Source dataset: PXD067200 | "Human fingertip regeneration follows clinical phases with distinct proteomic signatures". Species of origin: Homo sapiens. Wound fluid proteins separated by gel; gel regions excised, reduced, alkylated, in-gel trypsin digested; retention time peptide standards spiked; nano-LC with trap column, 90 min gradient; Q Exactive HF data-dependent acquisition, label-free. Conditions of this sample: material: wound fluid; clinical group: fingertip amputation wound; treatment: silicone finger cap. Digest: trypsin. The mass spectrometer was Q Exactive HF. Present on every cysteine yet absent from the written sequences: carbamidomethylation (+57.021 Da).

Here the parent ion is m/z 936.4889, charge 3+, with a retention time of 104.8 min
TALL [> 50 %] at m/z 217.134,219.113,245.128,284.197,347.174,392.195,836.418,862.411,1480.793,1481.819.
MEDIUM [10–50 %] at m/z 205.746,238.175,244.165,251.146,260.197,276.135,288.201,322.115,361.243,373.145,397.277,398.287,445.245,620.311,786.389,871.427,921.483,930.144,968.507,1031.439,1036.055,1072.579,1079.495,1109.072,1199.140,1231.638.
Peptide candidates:
#1 AFQPFFVELTM[Oxidation]PYSVIRGEAFTLK (confidence 90%)
Molecular formula: C134H199N29O35S
Precursor mass error: +1.6 ppm
Cleavages seen: 7 of 23
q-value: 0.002
Source protein: Alpha-2-macroglobulin (A2M, P01023)
Protein's organism: Homo sapiens
Precursor neutral mass: 2806.445 Da
Order taken from the database: A1-F2, P4-F5, F6-E8, L9-M11, P12-F21, L23-K24
Peak annotations: 219.113 b(2), 260.197 y(2), 347.174 b(3), 361.243 y(3), 392.195 int PFF, 921.483 y(16)++, 1109.072 y(19)++, 1480.793 y(13)